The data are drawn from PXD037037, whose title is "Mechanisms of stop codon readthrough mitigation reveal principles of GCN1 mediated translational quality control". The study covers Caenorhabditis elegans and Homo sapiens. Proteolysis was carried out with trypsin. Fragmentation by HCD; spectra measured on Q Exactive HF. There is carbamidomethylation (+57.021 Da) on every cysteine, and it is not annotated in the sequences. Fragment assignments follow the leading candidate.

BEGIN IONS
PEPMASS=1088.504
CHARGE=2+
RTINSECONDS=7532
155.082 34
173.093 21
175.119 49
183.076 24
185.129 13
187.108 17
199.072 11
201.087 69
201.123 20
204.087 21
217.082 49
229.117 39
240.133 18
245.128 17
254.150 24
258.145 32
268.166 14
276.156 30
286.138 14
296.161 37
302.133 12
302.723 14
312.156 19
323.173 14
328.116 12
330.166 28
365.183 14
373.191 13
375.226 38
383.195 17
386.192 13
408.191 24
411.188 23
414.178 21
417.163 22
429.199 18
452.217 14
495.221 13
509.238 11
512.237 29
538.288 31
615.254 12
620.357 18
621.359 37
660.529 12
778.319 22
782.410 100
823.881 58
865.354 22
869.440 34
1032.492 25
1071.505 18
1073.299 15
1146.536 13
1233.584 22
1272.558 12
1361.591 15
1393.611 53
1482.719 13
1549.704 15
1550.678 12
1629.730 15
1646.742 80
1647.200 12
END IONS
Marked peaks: 782.41 [y6]; 1646.74 [y14]; 201.09 [b2]; 823.88 [y14(2+)]; 1393.61 [y11]; 217.08 [internal DT]; 229.12 [internal LD]; 375.23 [y3]; 296.16 [b3-H2O]; 155.08 [internal PG]; 869.44 [y7]; 258.15 [y2-H2O]; 538.29 [y4]; 276.16 [y2]; 512.24 [b5-H2O]; 330.17 [internal LDT]; 254.15 [internal PGV]; 408.19 [internal PFY]; 183.08 [b2-H2O]; 411.19 [b4-H2O]; 1233.58 [y10]; 173.09 [a2]; 414.18 [internal PGVC]; 201.12 [internal LD-CO]; 312.16 [internal LDT-H2O]; 429.20 [b4]; 245.13 [internal PF]; 1549.70 [y13]; 1629.73 [y14-NH3]; 495.22 [internal YSPF]; 1146.54 [y9]; 185.13 [internal AL]; 615.25 [internal PGVCSN]; 199.07 [internal DT-H2O]
Candidates, best first: {"EALDTPGVCSNYSPFYVEK": 0.99}
Modified residues: only the fixed ones | Elemental formula: C97H142N22O33S | Matched intensity: 67% | Backbone bonds with an ion: 12 of 18 | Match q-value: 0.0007